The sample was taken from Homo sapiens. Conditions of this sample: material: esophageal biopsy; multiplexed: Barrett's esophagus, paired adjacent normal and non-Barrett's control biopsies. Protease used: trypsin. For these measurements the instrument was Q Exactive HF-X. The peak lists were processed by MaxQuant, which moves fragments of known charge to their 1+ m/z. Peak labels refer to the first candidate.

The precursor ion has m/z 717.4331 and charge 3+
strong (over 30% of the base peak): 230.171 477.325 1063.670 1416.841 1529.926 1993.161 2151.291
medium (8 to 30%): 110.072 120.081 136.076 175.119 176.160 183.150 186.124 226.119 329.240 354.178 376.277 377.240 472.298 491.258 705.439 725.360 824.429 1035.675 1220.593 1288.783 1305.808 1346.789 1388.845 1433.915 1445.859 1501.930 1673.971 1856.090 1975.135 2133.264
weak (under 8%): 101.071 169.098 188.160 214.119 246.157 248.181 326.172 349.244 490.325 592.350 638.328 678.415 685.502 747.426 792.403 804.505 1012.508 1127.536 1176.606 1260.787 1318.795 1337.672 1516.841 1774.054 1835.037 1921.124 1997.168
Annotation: 376.277 y1 +K[TMT6plex], 477.325 y2 +T, 592.350 y3 +D, 705.439 y4 +L, 804.505 y5 +V, 1774.054 y11, 377.240 b1 +[TMT6plex]-F, 490.325 b2 +L, 747.426 b4 +EQ, 1346.789 b7 +QNK[TMT6plex], 1445.859 b8 +V, 1673.971 b10 +LD, 349.244 a1, 1318.795 a7, 101.071 Q immonium, 120.081 F immonium, 230.171 intact tag
Proposed sequence: [TMT6plex]-FLEQQNK[TMT6plex]VLDTK[TMT6plex] (99%)
Mods: a TMT 6/10/11-plex tag on the N-terminus, a TMT 6/10/11-plex tag on K7 and a TMT 6/10/11-plex tag on K12
Calculated mass: 2149.2715 Da
Bonds covered: 8 of 11
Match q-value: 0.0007
Measured neutral mass: 2149.277 Da
Residues the ladder does not order: E3-Q4, Q5-K7